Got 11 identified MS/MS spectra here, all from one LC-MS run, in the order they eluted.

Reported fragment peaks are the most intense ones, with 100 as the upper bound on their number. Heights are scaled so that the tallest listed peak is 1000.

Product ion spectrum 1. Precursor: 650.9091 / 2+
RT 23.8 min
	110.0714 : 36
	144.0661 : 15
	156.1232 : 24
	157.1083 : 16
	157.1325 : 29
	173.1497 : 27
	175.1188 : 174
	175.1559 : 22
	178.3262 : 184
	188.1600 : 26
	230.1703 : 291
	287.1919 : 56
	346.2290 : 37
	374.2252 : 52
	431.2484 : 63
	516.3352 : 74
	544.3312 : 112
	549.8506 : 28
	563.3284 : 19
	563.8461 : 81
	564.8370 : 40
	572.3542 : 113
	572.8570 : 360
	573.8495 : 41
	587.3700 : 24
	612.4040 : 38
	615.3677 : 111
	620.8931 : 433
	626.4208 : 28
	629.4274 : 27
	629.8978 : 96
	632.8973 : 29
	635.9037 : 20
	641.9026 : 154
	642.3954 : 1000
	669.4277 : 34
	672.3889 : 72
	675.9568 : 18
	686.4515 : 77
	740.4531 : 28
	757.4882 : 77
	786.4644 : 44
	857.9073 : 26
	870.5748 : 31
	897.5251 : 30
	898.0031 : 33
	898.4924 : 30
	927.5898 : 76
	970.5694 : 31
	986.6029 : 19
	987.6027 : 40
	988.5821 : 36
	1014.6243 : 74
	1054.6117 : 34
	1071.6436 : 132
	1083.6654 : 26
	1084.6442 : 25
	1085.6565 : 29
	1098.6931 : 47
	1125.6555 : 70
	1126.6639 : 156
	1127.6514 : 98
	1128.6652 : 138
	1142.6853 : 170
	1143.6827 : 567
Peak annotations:
ion	m/z
y1 +R	175.12
y3 +PK[TMT6plex]	629.43
y4 +G	686.45
y5 +A	757.49
y6 +L	870.57
y7 +G	927.59
y8 +S	1014.62
b1 +[TMT6plex]-G	287.19
b2 +S	374.23
b3 +G	431.25
b4 +L	544.33
b5 +A	615.37
b6 +G	672.39
b8^2 +PK[TMT6plex]	563.85
y1-H2O	157.11
y3-NH3	612.40
y4-NH3	669.43
y5-NH3	740.45
a2	346.23
a4	516.34
a5	587.37
precursor-H2O^2	641.90
precursor-NH3^2	642.40
tag ion	230.17
Call: [TMT6plex]-GSGLAGPK[TMT6plex]R
P(correct): 0.99
Molecular formula: C51[13C]8H103N15[15N]2O15
Residues whose order the peaks leave open: P7-K8

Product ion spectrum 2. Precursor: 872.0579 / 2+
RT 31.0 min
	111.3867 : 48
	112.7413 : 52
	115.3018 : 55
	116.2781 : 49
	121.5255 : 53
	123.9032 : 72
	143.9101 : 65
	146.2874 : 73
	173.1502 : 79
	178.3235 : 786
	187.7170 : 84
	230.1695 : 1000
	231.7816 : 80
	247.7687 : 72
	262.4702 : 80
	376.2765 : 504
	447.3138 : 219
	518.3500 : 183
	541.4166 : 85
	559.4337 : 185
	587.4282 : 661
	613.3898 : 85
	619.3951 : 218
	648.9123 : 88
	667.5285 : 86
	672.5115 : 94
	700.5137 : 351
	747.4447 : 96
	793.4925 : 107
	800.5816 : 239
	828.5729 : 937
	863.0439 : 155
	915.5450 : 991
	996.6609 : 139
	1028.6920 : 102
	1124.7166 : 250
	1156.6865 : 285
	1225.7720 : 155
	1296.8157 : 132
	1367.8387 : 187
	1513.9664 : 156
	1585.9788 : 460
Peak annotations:
ion	m/z
y1 +K[TMT6plex]	376.28
y2 +A	447.31
y3 +A	518.35
y4 +T	619.40
y7 +PAQ	915.55
y9 +LQ	1156.69
b1 +[TMT6plex]-K[TMT6plex]	587.43
b2 +L	700.51
b3 +Q	828.57
b5 +PA	996.66
b6 +Q	1124.72
b7 +T	1225.77
b7^2	613.39
b8 +A	1296.82
b8^2	648.91
b9 +A	1367.84
a1	559.43
a2	672.51
a3	800.58
precursor-H2O^2	863.04
tag ion	230.17
Call: [TMT6plex]-K[TMT6plex]LQPAQTAAK[TMT6plex]
P(correct): 0.99
Molecular formula: C70[13C]12H142N17[15N]3O20
Residues whose order the peaks leave open: P4-A5

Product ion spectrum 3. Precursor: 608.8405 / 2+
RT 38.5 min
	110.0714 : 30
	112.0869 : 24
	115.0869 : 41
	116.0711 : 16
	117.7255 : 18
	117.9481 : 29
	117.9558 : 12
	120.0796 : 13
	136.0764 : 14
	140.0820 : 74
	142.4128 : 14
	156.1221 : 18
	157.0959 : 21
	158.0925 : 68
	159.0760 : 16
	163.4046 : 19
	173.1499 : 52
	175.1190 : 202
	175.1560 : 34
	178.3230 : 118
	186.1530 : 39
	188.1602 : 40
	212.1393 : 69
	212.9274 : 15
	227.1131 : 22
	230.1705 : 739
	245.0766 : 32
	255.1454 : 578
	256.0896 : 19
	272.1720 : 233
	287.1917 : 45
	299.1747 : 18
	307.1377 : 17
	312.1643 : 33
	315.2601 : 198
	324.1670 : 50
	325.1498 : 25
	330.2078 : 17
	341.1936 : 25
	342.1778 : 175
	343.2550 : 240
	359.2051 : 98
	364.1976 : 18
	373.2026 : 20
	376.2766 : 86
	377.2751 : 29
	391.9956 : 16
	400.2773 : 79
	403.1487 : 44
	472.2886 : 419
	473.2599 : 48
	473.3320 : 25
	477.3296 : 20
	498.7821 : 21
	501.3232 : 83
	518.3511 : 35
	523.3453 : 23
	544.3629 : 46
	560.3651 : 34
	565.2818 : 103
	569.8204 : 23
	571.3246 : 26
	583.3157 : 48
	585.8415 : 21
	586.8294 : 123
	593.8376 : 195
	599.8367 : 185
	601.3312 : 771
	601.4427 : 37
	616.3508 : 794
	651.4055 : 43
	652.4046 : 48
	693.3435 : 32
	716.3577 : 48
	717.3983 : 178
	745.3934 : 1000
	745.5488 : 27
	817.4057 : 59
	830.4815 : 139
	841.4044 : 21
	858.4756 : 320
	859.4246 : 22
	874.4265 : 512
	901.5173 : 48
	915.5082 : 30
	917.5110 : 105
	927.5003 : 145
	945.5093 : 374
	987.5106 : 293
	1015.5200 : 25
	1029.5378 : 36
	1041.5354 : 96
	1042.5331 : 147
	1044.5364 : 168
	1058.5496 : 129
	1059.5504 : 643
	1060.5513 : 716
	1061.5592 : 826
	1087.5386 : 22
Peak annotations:
ion	m/z
y1 +R	175.12
y2 +P	272.17
y3 +S	359.21
y4 +I	472.29
y5 +E	601.33
y6 +D	716.36
y7 +T	817.41
y8 +G	874.43
b1 +[TMT6plex]-L	343.26
b2 +G	400.28
b3 +T	501.32
b4 +D	616.35
b5 +E	745.39
b6 +I	858.48
b7 +S	945.51
y1-NH3	158.09
y2-NH3	255.15
y3-H2O	341.19
y3-NH3	342.18
y5-H2O	583.32
b7-H2O	927.50
a1	315.26
a3	473.33
a5	717.40
a6	830.48
a7	917.51
precursor-H2O^2	599.84
internal GT	159.08
internal DE	245.08
internal GTDE	403.15
imm. R-NH3	112.09
tag ion	230.17
Call: [TMT6plex]-LGTDEISPR
P(correct): 0.99
Molecular formula: C49[13C]4H90N13[15N]O18
Residues whose order the peaks leave open: none

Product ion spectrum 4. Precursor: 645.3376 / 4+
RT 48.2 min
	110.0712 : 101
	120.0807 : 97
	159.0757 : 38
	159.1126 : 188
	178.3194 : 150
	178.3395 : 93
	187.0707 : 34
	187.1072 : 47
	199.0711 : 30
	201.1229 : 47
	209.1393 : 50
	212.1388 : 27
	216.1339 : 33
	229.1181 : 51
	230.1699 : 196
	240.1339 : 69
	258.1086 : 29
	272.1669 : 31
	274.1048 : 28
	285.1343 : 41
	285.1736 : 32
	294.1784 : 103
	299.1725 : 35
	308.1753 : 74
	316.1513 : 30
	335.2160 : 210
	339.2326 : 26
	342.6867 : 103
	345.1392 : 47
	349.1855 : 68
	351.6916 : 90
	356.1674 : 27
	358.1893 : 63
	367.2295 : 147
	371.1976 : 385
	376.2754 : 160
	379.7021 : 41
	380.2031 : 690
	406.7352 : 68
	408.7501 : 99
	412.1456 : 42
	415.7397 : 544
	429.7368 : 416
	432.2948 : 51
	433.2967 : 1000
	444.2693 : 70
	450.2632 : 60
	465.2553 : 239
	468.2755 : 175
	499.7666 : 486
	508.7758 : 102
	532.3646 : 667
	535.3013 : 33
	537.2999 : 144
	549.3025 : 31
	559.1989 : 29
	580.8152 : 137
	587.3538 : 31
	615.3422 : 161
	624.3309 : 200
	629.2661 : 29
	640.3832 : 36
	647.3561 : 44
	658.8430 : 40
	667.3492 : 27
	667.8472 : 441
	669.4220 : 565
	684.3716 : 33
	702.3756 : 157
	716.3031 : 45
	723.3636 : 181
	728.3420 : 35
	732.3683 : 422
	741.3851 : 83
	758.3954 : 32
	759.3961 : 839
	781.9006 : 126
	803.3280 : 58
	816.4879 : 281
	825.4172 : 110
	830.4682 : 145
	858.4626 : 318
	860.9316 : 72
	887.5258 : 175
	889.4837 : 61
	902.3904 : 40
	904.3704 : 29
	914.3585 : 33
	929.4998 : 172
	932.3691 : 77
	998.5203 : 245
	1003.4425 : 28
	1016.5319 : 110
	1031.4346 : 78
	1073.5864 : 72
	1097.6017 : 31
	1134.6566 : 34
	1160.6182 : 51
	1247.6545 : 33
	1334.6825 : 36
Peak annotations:
ion	m/z
y1 +K[TMT6plex]	376.28
y2 +G	433.30
y3 +V	532.36
y4 +H	669.42
y4^2	335.22
y5 +F	816.49
y5^2	408.75
y6 +A	887.53
y6^2	444.27
y8 +GE	1073.59
y8^2	537.30
y9 +S	1160.62
y9^2	580.82
y10 +S	1247.65
y10^2	624.33
y11 +S	1334.68
y11^2	667.85
y12^2 +E	732.37
y14^2 +SV	825.42
y15^2 +A	860.93
b1 +[TMT6plex]-H	367.23
b2 +T	468.28
b3 +F	615.34
b3^2	308.18
b4 +S	702.38
b4^2	351.69
b5 +G	759.40
b5^2	380.20
b6 +V	858.46
b6^2	429.74
b7 +A	929.50
b7^2	465.26
b8 +S	1016.53
b8^2	508.78
y11-H2O^2	658.84
y12-H2O^2	723.36
b2-H2O	450.26
b3-H2O^2	299.17
b4-H2O	684.37
b4-H2O^2	342.69
b5-H2O	741.39
b5-H2O^2	371.20
b8-H2O	998.52
b8-H2O^2	499.77
b9-H2O	1097.60
b9-H2O^2	549.30
a1	339.23
a3	587.35
a6	830.47
internal AS	159.08
internal SV-CO	159.11
internal GE	187.07
internal SV	187.11
internal VE-CO	201.12
internal VE	229.12
internal GEA	258.11
internal SGE	274.10
internal FH	285.13
internal SVE	316.15
internal SGEA	345.14
imm. H	110.07
imm. F	120.08
tag ion	230.17
Call: [TMT6plex]-HTFSGVASVESSSGEAFHVGK[TMT6plex]
P(correct): 0.99
Molecular formula: C108[13C]8H178N28[15N]2O36
Residues whose order the peaks leave open: G14-E15

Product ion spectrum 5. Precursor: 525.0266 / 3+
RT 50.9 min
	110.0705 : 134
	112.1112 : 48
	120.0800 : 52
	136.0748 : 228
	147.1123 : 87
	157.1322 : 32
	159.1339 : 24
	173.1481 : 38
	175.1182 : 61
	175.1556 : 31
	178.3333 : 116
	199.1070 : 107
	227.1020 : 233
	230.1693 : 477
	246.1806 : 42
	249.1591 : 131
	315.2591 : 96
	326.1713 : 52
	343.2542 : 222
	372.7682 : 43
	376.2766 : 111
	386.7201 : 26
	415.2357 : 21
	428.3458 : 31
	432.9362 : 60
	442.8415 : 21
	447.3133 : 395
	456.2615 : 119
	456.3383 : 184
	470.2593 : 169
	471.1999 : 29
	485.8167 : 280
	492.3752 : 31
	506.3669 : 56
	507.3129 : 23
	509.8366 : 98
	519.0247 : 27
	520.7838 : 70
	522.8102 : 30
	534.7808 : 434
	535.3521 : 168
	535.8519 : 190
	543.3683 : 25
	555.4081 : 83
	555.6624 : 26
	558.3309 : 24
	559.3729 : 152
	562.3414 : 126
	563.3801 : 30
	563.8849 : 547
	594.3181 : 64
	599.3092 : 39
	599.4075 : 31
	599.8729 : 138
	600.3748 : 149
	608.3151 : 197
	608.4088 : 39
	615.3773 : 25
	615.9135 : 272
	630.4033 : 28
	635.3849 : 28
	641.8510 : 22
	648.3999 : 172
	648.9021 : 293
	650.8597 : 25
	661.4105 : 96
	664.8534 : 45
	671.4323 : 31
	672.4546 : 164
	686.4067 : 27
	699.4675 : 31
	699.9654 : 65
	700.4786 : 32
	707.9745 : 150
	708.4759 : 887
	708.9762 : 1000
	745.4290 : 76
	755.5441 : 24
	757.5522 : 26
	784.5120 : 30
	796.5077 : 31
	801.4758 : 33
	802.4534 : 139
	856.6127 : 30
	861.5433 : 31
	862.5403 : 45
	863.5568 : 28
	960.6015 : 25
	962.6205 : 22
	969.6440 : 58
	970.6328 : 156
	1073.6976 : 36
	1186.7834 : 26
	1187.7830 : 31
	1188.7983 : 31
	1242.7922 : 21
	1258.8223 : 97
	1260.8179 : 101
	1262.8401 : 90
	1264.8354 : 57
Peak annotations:
ion	m/z
y1 +K[TMT6plex]	376.28
y2 +A	447.31
y3 +D	562.34
y4 +V	661.41
y5^2 +K[TMT6plex]	509.84
y6^2 +V	559.37
y7^2 +L	615.91
b1 +[TMT6plex]-L	343.25
b2 +L	456.34
b3 +V	555.41
b5^2 +K[TMT6plex]V	506.37
b6^2 +D	563.88
b7^2 +A	599.41
a1	315.26
a2	428.35
precursor-H2O^3	519.02
internal VK[TMT6plex]VD	671.43
tag ion	230.17
Call: [TMT6plex]-LLVK[TMT6plex]VDAK[TMT6plex]
P(correct): 0.99
Molecular formula: C65[13C]12H136N13[15N]3O17
Residues whose order the peaks leave open: none

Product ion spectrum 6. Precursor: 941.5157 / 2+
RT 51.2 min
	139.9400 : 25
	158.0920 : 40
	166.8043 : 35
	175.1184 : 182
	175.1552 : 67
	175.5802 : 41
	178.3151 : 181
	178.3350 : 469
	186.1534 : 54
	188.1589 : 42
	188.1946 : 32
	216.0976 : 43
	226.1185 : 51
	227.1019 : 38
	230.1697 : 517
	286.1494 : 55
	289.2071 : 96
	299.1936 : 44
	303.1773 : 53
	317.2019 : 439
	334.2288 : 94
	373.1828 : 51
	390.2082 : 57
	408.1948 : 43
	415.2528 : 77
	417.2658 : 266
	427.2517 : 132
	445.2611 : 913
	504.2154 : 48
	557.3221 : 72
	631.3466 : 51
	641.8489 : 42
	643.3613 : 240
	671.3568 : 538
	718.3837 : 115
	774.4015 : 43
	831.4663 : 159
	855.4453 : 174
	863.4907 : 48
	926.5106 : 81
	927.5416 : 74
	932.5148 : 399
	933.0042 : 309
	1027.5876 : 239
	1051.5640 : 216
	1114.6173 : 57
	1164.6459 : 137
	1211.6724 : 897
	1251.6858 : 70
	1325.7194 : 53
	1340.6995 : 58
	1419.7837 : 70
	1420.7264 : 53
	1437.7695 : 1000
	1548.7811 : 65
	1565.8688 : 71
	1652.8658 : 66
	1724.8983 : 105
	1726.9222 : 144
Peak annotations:
ion	m/z
y1 +R	175.12
y2 +Q	303.18
y3 +S	390.21
y5 +QL	631.35
y6 +S	718.38
y7 +L	831.47
y9 +PV	1027.59
y10 +S	1114.62
y11 +P	1211.67
y13 +PE	1437.77
b1 +[TMT6plex]-S	317.20
b2 +Q	445.26
b4 +PE	671.36
b6 +PS	855.45
b8 +PV	1051.56
b9 +L	1164.65
b10 +S	1251.69
y1-NH3	158.09
y2-NH3	286.15
y3-NH3	373.18
b2-H2O	427.25
a1	289.21
a2	417.27
a4	643.36
precursor-H2O^2	932.51
precursor-NH3^2	933.00
internal SQ	216.10
internal QP	226.12
internal PE	227.10
tag ion	230.17
Call: [TMT6plex]-SQPEPSPVLSQLSQR
P(correct): 0.99
Molecular formula: C78[13C]4H137N22[15N]O27
Residues whose order the peaks leave open: P3-E4, P7-V8, Q11-L12

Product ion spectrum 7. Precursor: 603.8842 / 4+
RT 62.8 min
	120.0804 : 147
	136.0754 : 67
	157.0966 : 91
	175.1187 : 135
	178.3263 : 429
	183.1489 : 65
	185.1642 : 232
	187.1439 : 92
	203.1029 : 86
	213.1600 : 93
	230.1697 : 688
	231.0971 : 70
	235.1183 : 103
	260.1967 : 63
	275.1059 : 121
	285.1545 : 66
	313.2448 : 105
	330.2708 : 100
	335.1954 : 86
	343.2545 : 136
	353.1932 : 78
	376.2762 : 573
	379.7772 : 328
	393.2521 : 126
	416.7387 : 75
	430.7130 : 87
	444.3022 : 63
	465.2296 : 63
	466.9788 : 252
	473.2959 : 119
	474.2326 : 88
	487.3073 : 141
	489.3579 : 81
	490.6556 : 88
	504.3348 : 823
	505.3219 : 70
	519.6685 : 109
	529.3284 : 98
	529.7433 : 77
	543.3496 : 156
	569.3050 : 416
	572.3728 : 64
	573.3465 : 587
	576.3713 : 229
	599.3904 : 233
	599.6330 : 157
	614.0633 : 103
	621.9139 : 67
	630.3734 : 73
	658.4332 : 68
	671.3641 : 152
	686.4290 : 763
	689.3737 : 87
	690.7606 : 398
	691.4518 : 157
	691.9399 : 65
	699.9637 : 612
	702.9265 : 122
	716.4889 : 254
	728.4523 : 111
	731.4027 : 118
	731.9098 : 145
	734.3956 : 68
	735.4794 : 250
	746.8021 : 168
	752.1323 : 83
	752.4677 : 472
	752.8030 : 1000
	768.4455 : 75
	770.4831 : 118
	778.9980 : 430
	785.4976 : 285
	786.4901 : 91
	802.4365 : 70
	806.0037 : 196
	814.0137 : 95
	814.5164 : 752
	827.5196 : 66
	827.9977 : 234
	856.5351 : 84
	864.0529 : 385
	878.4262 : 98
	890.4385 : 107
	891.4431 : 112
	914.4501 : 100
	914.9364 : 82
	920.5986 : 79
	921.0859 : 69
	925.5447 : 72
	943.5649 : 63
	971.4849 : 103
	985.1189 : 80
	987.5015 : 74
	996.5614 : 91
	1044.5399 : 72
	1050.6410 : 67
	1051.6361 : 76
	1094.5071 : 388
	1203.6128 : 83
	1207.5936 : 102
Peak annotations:
ion	m/z
y1 +R	175.12
y4^2 +LLK[TMT6plex]	379.78
y8^2	699.96
y8^3	466.98
y9^2 +A	735.48
y9^3	490.66
y10^2 +S	779.00
y10^3	519.67
y11^2 +A	814.52
y11^3	543.35
y12^2 +V	864.05
y12^3	576.37
y13^2 +I	920.60
y13^3	614.06
y14^2 +E	985.12
y15^3 +T	690.76
b1 +[TMT6plex]-L	343.25
b2 +T	444.30
b3 +E	573.35
b4 +I	686.43
b5 +V	785.50
b6 +A	856.54
b7 +S	943.56
b12^2	828.00
b15^3 +LLK[TMT6plex]	746.80
y8-NH3^2	691.45
y10-NH3^2	770.48
y11-NH3^2	806.00
b7-H2O	925.54
a4	658.43
precursor-NH3^4	599.63
internal IV-CO	185.16
internal TE-CO	203.10
internal IV	213.16
internal TE	231.10
tag ion	230.17
Call: [TMT6plex]-LTEIVASAPK[TMT6plex]GELLK[TMT6plex]R
P(correct): 0.99
Molecular formula: C101[13C]12H197N24[15N]3O29
Residues whose order the peaks leave open: P9-E12, L13-K15

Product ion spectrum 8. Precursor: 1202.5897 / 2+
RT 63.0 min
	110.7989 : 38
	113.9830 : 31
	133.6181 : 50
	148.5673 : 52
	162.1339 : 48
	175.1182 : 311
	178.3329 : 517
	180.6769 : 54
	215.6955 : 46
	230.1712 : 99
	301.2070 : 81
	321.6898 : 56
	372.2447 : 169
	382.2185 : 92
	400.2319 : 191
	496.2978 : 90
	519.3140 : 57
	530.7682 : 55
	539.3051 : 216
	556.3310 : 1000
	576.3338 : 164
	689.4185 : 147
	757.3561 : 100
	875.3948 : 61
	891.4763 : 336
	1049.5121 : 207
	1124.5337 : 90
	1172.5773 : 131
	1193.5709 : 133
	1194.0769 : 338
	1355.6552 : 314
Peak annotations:
ion	m/z
y1 +R	175.12
y4 +PQR	556.33
y9	1049.51
y13^2	757.36
b1 +[TMT6plex]-A	301.21
b2 +A	372.24
b3 +F	519.31
b4 +G	576.33
b5 +I	689.42
b7 +SD	891.48
b11	1355.66
y4-NH3	539.31
precursor-NH3^2	1194.08
internal PQR	382.22
tag ion	230.17
Call: [TMT6plex]-AAFGISDSYVDGSSFDPQRR
P(correct): 0.90
Molecular formula: C102[13C]4H159N28[15N]O35
Residues whose order the peaks leave open: S6-D7, S8-D11, G12-D16, P17-R19

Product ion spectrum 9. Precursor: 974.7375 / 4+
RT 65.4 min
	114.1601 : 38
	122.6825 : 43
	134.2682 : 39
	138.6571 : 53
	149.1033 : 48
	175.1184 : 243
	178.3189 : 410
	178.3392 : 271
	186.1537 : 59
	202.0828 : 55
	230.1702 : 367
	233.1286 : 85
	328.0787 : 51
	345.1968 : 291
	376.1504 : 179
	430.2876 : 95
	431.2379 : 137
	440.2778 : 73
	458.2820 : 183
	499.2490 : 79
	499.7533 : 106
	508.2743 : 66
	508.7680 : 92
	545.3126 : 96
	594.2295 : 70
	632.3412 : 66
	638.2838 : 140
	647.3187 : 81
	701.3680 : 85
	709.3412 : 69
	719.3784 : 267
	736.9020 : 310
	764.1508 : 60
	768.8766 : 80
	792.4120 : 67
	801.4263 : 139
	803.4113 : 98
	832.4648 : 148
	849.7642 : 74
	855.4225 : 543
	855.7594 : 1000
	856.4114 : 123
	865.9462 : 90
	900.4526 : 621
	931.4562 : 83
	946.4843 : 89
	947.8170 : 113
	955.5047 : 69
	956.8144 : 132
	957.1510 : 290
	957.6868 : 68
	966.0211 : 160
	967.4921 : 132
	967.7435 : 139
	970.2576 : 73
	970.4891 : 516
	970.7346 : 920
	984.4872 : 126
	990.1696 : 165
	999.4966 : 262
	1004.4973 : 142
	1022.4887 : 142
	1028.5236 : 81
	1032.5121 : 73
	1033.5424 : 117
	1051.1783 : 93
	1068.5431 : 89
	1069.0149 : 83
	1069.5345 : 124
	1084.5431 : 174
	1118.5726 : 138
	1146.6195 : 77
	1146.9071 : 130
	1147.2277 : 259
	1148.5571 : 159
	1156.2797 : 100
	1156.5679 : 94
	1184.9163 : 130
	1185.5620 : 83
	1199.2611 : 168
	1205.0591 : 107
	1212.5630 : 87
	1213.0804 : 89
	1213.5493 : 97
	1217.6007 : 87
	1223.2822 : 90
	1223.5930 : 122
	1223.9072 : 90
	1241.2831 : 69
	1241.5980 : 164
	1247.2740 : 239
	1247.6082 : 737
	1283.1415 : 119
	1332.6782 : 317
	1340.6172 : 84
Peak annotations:
ion	m/z
y1 +R	175.12
y3 +QQ	431.24
y5 +SE	647.32
y7 +GV	803.41
y8 +P	900.45
y9 +Q	1028.52
y11^2 +SK[TMT6plex]	736.90
y12^2 +E	801.43
y13^2 +E	865.95
y16^2 +EFE	1068.54
y20^3	855.42
y29^3	1146.91
b1 +[TMT6plex]-D	345.20
b2 +I	458.28
b3 +S	545.31
b4 +S	632.34
b5 +S	719.38
b6 +L	832.46
b8 +NS	1033.54
b9 +L	1146.62
b11 +AD	1332.68
b20^2	1212.56
b22^3 +SK[TMT6plex]	956.81
b23^3 +Q	999.50
b30^3	1241.28
y12-H2O^2	792.41
b2-H2O	440.28
b5-H2O	701.37
a2	430.29
precursor-NH3^4	970.49
tag ion	230.17
y20^3 iso1	855.76
b22^3 iso1	957.15
precursor-NH3^4 iso1	970.73
Call: [TMT6plex]-DISSSLNSLADSNAREFEEESK[TMT6plex]QPGVSEQQR
P(correct): 0.99
Molecular formula: C156[13C]8H265N45[15N]2O62
Residues whose order the peaks leave open: N7-S8, A10-D11, S12-R15, E16-E18, S21-K22, G25-V26, S27-E28

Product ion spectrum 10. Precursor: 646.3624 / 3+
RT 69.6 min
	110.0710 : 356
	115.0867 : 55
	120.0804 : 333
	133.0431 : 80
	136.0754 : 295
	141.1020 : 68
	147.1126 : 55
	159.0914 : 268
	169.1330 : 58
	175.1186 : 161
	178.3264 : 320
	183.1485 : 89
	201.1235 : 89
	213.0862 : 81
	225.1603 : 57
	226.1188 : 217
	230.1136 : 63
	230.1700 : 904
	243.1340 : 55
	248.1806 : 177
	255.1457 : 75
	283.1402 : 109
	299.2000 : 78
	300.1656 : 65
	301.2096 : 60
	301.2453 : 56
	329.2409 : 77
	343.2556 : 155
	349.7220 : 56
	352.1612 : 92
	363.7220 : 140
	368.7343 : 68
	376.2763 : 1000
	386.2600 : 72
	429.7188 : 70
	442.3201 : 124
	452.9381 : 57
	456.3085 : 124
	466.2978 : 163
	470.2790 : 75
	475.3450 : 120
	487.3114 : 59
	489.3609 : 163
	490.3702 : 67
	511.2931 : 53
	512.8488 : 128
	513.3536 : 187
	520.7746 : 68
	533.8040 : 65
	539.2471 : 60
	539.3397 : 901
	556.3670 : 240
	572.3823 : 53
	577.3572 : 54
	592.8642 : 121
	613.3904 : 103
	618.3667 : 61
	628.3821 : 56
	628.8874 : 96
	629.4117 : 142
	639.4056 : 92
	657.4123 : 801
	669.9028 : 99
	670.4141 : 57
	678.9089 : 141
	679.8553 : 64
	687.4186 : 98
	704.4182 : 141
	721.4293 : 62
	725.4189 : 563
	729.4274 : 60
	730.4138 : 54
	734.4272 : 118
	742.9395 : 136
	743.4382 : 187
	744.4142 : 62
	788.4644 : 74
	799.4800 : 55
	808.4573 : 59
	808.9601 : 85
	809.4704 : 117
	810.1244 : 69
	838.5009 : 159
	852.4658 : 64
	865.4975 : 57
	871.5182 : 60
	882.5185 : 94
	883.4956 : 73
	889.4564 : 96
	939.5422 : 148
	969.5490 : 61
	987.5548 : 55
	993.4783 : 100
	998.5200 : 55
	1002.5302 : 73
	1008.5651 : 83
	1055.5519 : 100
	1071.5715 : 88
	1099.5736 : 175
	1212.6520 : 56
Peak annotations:
ion	m/z
y1 +K[TMT6plex]	376.28
y2 +Y	539.34
y3 +W	725.42
y4 +L	838.50
y5 +C[Carbamidomethyl]	998.52
y6 +G	1055.55
b1 +[TMT6plex]-I	343.26
b2 +V	442.32
b3 +N	556.37
b4 +T	657.41
b6 +PQ	882.52
b7 +G	939.54
b8 +C[Carbamidomethyl]	1099.57
b9 +L	1212.65
b4-H2O	639.41
b6-NH3	865.50
internal PQG	283.14
imm. C(cam)	133.04
imm. Y	136.08
imm. W	159.09
tag ion	230.17
Call: [TMT6plex]-IVNTPQGC[Carbamidomethyl]LWYK[TMT6plex]
P(correct): 0.99
Molecular formula: C84[13C]8H143N19[15N]2O22S
Residues whose order the peaks leave open: P5-Q6

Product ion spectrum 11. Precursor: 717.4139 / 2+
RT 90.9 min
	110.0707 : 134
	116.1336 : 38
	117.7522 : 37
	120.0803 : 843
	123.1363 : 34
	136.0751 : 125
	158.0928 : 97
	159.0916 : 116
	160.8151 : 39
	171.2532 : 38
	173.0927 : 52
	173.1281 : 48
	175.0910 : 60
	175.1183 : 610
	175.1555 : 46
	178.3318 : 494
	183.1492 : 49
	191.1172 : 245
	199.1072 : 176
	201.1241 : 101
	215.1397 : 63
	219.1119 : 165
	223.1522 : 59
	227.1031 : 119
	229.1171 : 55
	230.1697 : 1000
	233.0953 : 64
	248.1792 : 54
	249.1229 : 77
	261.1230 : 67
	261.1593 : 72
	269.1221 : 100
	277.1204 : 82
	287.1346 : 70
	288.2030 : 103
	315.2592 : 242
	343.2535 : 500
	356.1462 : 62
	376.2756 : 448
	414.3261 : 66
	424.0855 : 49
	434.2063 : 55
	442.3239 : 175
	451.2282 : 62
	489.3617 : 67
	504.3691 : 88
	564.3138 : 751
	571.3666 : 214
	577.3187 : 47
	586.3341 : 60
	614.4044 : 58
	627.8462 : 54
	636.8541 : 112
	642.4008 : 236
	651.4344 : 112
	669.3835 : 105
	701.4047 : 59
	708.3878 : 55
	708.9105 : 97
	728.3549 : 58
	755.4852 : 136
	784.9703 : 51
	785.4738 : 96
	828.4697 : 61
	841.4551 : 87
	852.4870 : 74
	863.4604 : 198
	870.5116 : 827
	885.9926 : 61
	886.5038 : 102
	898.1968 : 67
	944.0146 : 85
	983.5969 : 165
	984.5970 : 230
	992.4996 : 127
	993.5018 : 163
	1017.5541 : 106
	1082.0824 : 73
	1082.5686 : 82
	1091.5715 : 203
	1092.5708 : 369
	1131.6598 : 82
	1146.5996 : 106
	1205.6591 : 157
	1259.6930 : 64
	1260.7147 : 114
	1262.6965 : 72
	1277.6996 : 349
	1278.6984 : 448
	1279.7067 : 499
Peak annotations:
ion	m/z
y1 +R	175.12
y3 +FE	451.23
y4 +L	564.31
y7 +ALD	863.46
y8 +E	992.50
y9 +V	1091.57
b1 +[TMT6plex]-L	343.25
b2 +V	442.32
b3 +E	571.37
b4 +A	642.40
b5 +L	755.49
b6 +D	870.51
b7 +L	983.60
b9 +FE	1259.69
y1-NH3	158.09
y2-NH3	287.13
y3-NH3	434.21
a1	315.26
a2	414.33
a4	614.40
imm. F	120.08
tag ion	230.17
Call: [TMT6plex]-LVEALDLFER
P(correct): 0.99
Molecular formula: C63[13C]4H109N14[15N]O19
Residues whose order the peaks leave open: F8-E9

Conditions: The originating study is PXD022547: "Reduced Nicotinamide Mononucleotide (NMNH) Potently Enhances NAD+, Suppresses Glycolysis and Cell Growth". The analysed material came from Homo sapiens. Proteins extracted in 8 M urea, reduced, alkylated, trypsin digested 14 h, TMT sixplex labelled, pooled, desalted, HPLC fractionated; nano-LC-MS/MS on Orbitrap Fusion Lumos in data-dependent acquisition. Sample conditions: material: cultured cells. The protease here was trypsin. The instrument in this experiment was Orbitrap Fusion Lumos; ions were fragmented by HCD.